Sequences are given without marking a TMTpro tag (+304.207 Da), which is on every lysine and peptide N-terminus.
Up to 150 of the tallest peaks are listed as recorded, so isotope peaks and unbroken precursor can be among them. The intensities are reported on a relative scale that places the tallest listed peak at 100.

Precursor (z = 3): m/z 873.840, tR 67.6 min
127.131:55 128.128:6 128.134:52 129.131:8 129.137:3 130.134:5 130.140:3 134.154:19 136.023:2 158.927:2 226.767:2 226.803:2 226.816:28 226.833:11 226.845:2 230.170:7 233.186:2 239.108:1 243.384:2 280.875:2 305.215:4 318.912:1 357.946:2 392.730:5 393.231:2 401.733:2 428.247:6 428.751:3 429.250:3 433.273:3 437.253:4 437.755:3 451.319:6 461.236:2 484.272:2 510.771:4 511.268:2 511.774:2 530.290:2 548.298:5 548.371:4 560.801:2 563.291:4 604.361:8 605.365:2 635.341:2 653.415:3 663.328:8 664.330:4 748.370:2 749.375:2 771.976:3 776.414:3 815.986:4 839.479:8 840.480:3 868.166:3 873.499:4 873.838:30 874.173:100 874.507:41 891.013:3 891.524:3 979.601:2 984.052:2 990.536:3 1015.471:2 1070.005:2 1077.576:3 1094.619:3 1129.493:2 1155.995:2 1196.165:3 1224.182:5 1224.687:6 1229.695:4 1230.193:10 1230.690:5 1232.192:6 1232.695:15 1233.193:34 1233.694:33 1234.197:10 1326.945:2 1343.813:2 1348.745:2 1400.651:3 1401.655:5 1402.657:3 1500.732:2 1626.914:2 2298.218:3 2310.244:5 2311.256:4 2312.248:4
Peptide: QDDLTISSLAKGETTK [secure, 99%]
PTMs: only the fixed ones
Chemical formula: C95[13C]21H198N22[15N]6O38
Intensity explained: 35%
Bond coverage: 10 of 15
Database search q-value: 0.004
Specificity: one end was not made by the enzyme
Peak annotations: 127.131 = tag reporter | 128.128 = tag reporter | 128.134 = tag reporter | 129.131 = tag reporter | 129.137 = tag reporter | 130.134 = tag reporter | 130.140 = tag reporter | 134.154 = tag reporter | 305.215 = intact tag | 433.273 = b1 | 451.319 = y1 | 530.290 = b2-H2O | 548.298 = b2 | 653.415 = y3 | 663.328 = b3 | 664.330 = b3 M+1 | 771.976 = y9++ | 776.414 = b4 | 839.479 = y5 | 840.480 = y5 M+1 | 868.166 = parent-NH3+++ | 873.838 = parent+++ | 891.013 = b11++ | 984.052 = b13++ | 990.536 = b6 | 1077.576 = b7 | 1348.745 = b10

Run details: Proteins were digested with trypsin. Instrument of acquisition: Orbitrap Fusion Lumos.